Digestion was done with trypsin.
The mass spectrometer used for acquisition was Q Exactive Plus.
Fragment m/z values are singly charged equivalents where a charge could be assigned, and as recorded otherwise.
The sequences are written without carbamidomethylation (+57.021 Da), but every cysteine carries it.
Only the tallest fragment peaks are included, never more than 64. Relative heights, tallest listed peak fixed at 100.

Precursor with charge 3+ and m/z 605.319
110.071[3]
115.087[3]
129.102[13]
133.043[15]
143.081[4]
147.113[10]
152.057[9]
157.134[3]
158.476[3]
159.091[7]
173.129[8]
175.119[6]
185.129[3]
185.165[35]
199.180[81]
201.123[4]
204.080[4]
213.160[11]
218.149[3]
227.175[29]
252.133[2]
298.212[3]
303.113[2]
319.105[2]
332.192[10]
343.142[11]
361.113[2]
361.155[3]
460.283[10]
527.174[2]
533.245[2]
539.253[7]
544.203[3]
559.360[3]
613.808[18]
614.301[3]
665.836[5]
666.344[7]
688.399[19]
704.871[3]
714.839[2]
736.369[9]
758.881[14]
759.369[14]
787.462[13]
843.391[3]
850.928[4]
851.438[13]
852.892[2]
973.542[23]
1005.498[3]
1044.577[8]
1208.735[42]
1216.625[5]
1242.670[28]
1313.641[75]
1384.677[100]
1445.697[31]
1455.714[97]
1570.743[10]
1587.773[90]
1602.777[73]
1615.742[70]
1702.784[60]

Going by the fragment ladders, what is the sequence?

Precursor (3+) at m/z 605.319: neutral mass 1812.935 Da.

Here is the y series, read from the C-terminus and starting from water plus a proton (19.018):
y1 147.113: +128.095 = K
y3 332.192: +185.079 = possibly A + N, or G + Q
y4 460.283: +128.091 = K
y5 559.360: +99.077 = V
y6 688.399: +129.039 = E
y7 787.462: +99.063 = V
y8 973.542: +186.080 = W
y9 1044.577: +71.035 = A
y11 1216.625: +172.048 = possibly D + G
y13 1445.697: +229.072 = possibly D + N
y15 1587.773: +142.076 = maybe A + A
Whole peptide (MH+) minus the last y ion: 226.17 = maybe L/I + L/I

Starting from a proton (1.007), the b series reads from the N-terminus:
b2 227.175: +226.168 = maybe L/I + L/I
b3 298.212: +71.037 = A

b 298.212 plus y 1445.697 differs from the neutral mass plus two protons by 71.04 = A

So far the sequence reads <226.168>AA<229.072><172.048>AWVEVK<185.079>K, with masses in place of the unread parts.

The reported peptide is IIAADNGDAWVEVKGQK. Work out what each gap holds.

226.168 = II (calculated 226.168)
229.072 = DN (calculated 229.070)
172.048 = GD (calculated 172.048)
185.079 = GQ (calculated 185.080)
Its calculated mass is 1812.937 Da, and the precursor gives 1812.935.

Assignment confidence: 99%
Fragment ions: 147.113 -> y1; 332.192 -> y3; 460.283 -> y4; 559.360 -> y5; 688.399 -> y6; 787.462 -> y7; 973.542 -> y8; 1044.577 -> y9; 1216.625 -> y11; 665.836 -> y12^2+; 1445.697 -> y13; 758.881 -> y14^2+; 1587.773 -> y15; 850.928 -> y16^2+; 227.175 -> b2; 298.212 -> b3; 129.102 -> y1-H2O; 1313.641 -> y12-NH3; 714.839 -> y13-NH3^2+; 1570.743 -> y15-NH3; 199.180 -> a2; 159.091 -> imm W; 666.344 -> y12^2+ isotope